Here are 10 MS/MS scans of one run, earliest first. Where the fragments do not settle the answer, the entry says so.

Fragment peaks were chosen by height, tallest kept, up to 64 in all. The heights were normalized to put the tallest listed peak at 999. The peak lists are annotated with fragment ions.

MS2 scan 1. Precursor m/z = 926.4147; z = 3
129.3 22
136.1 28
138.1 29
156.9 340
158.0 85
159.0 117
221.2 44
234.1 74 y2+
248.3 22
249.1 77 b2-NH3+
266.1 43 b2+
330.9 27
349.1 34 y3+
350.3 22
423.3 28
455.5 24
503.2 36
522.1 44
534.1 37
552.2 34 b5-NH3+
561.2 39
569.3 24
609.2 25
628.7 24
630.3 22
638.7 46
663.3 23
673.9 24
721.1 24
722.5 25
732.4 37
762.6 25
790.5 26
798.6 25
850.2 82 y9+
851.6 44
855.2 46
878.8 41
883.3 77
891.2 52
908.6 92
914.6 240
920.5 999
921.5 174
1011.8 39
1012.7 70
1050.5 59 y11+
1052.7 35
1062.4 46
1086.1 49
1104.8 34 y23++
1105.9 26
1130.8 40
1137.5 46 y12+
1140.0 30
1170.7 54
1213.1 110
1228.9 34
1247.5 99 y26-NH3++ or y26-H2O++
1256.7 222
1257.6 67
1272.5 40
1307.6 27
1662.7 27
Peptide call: QHSSESVSSINSATSHSSIGSGNDADSK with an M+1 precursor
Match probability: 0.85
Chemical formula: C108H174N36O50
Intensity explained: 13%
Bond coverage: 7 of 27

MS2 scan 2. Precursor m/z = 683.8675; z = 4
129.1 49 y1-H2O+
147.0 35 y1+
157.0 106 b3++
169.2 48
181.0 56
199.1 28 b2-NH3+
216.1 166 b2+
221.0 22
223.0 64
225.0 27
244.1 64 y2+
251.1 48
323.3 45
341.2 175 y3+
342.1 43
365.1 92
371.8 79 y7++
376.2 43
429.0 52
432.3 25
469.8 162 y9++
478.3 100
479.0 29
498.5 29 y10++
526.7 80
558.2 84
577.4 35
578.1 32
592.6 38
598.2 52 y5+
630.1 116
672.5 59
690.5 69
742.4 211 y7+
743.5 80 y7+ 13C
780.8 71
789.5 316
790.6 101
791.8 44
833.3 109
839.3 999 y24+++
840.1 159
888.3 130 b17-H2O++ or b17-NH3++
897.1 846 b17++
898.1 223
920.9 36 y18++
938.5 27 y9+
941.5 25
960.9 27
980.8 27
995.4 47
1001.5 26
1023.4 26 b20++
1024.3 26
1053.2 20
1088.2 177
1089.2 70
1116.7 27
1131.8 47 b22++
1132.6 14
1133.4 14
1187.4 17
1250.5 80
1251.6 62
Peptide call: SQPPRVPQASPRPYSSGPVGSEKPPK with an M+2 precursor
Match probability: 0.90
Chemical formula: C120H192N36O37
Intensity explained: 54%
Bond coverage: 12 of 25

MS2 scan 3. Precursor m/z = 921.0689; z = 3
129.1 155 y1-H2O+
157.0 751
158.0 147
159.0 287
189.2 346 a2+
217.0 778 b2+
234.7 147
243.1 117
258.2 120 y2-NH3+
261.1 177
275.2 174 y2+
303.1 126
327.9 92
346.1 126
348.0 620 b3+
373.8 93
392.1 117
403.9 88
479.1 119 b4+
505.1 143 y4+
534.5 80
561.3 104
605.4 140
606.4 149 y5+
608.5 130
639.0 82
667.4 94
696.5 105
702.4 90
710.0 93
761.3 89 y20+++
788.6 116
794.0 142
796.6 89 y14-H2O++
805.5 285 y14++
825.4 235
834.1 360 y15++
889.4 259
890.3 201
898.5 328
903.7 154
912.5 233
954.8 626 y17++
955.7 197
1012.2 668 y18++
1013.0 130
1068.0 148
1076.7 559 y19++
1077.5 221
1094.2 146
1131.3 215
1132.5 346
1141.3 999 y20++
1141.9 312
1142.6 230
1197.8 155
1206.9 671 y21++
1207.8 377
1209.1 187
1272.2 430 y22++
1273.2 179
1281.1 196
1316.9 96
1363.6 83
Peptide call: SEMMEEDLQGSSQVKEETDTTEQK with an M+2 precursor
Match probability: 0.98
Chemical formula: C109H179N29O50S2
Intensity explained: 48%
Bond coverage: 11 of 23

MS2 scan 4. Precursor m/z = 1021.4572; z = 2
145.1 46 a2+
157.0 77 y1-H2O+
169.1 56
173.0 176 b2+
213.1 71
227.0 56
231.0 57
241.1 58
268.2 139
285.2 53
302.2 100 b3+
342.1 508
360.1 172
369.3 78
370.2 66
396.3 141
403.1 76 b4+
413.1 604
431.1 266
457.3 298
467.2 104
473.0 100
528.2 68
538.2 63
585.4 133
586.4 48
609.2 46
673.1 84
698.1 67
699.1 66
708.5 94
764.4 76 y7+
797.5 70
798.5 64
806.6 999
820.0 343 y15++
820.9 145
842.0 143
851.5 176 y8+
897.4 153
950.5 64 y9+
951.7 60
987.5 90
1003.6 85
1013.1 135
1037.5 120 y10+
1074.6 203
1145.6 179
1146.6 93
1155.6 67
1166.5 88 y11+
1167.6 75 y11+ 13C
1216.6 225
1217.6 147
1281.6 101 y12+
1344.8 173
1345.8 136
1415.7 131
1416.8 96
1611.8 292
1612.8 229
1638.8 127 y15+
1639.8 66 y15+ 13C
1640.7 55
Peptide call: TAETPEMDESVSSSNTSLR with an M+1 precursor
Match probability: 0.90
Chemical formula: C80H133N23O37S
Intensity explained: 19%
Bond coverage: 9 of 18

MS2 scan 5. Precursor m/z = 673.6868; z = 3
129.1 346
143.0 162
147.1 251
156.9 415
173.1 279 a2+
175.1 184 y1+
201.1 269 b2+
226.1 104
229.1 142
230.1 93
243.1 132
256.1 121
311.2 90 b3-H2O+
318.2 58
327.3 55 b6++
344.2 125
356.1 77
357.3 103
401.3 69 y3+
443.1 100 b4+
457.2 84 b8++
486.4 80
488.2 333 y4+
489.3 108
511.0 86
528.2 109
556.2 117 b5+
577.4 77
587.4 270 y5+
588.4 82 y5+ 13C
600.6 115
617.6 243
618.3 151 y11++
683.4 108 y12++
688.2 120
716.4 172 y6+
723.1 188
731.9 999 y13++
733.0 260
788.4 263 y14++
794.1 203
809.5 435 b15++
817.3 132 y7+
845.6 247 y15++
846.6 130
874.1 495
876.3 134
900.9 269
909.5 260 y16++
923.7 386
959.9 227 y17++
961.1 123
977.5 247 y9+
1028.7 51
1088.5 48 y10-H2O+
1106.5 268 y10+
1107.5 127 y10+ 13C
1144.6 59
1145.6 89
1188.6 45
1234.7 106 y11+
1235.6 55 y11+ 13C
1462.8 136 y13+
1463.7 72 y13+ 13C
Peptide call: VTQNLPMKEGCTEVSLLR with an M+1 precursor
Match probability: 0.99
Chemical formula: C85H148N24O28S2
Intensity explained: 52%
Bond coverage: 15 of 17

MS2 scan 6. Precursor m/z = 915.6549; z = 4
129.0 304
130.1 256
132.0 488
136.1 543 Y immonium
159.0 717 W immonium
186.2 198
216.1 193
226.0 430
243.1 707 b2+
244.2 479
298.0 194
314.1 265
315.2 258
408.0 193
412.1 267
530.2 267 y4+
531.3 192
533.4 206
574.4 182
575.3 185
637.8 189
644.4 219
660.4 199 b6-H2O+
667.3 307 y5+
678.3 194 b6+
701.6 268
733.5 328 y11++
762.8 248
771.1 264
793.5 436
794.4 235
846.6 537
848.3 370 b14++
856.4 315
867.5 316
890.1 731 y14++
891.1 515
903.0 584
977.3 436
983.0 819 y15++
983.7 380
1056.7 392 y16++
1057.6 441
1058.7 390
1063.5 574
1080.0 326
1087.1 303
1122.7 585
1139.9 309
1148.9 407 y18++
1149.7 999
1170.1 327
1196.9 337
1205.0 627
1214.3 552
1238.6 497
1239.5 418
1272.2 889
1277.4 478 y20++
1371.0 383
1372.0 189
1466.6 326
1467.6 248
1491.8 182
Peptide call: NQSQGYNQWQQGQFWGQKPWSQHYHQGYY with an M+1 precursor
Match probability: 0.20
Runners-up: NQSQGYN[Deamidated]QWQQGQFWGQKPWSQHYHQGYY - 0.20; NQSQGYNQWQ[Deamidated]QGQFWGQKPWSQHYHQGYY - 0.15; NQSQGYNQWQQ[Deamidated]GQFWGQKPWSQHYHQGYY - 0.10

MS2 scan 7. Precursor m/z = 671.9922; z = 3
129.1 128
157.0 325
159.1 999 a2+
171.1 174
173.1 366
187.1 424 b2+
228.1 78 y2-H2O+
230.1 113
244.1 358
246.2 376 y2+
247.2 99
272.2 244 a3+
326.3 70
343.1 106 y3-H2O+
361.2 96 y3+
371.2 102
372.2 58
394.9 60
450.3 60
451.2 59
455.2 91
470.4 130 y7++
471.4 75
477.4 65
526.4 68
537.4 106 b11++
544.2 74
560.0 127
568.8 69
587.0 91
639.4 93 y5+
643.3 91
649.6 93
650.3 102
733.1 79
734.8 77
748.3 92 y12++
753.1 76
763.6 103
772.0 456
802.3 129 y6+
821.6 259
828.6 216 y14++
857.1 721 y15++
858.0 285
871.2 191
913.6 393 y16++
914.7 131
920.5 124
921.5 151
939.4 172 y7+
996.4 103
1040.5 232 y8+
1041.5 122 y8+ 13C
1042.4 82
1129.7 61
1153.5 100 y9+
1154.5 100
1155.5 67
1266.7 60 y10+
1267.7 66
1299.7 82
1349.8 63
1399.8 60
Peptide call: SVIGGCTQLLTHYYDDAR with an M+2 precursor
Match probability: 0.99
Chemical formula: C87H134N24O29S
Intensity explained: 47%
Bond coverage: 12 of 17

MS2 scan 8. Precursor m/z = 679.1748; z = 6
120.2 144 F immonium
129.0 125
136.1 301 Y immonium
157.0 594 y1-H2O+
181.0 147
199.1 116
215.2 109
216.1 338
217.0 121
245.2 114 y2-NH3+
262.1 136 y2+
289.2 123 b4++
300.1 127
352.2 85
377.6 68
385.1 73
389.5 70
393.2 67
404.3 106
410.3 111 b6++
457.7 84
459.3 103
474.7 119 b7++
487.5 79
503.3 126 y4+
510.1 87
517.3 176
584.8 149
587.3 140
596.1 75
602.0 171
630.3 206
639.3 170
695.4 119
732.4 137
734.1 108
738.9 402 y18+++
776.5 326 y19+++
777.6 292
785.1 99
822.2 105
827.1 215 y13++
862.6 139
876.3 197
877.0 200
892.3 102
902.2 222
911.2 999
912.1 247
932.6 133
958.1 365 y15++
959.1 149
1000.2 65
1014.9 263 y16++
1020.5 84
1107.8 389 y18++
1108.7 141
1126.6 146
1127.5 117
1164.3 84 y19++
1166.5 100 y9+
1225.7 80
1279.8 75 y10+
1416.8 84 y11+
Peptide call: YRQENQEAVGGFFSQIGELYVVHHLWAYKDLQSR with an M+2 precursor
Match probability: 0.90
Chemical formula: C186H271N51O53
Intensity explained: 37%
Bond coverage: 13 of 33

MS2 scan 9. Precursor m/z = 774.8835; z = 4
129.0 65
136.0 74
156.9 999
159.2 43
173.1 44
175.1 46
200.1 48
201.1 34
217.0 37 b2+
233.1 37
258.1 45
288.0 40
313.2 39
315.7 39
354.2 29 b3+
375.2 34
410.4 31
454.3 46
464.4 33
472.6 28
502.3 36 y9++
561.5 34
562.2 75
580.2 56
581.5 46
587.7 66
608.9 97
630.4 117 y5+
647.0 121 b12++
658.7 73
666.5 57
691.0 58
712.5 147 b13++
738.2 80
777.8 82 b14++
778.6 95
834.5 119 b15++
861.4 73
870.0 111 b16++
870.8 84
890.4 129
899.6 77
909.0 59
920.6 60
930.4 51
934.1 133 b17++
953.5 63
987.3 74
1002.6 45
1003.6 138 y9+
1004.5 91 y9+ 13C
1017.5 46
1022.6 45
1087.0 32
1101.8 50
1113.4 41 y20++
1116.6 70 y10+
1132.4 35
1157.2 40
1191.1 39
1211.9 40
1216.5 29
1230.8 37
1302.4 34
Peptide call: TDHSTTIDHNVAMMLAQLINDGSPMVRK with an M+1 precursor
Match probability: 0.90
Chemical formula: C129H215N39O43S3
Intensity explained: 26%
Bond coverage: 12 of 27

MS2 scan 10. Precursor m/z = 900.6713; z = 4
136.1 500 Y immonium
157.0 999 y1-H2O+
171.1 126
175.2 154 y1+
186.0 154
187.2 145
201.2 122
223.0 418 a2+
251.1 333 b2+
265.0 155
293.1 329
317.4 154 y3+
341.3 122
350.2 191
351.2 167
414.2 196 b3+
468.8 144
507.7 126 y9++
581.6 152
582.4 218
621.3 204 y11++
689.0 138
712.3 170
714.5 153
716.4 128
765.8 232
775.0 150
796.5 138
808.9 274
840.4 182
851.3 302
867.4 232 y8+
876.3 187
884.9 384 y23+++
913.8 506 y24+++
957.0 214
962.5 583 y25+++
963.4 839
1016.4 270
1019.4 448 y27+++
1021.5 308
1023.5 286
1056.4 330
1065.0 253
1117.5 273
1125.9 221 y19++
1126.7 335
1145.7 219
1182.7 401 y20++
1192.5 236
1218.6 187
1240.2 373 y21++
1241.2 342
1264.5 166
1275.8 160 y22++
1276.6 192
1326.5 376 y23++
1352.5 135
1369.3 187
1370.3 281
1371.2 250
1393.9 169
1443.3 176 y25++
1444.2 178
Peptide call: SYYEGLFSTADLDSMLRYEDVQFGQHLDAAR with an M+2 precursor
Match probability: 0.99
Chemical formula: C159H233N41O53S
Intensity explained: 42%
Bond coverage: 15 of 30

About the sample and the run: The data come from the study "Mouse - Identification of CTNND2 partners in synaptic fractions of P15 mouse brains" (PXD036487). The material is from Mus musculus. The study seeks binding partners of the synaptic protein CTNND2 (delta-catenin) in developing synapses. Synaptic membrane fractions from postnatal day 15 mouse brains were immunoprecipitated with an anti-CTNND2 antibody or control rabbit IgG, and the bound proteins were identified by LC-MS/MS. Brain subcellular fractionation gave CHAPS-solubilised synaptic membranes; co-IP used anti-CTNND2 or IgG cross-linked to protein G magnetic beads; on-bead trypsin/LysC digestion; C18 StageTip desalting; LC-MS/MS on an Orbitrap Fusion. Digestion was done with trypsin. Spectra were acquired by HCD fragmentation; the instrument was Orbitrap Fusion. The fragment scans are low resolution (about ±0.5 m/z).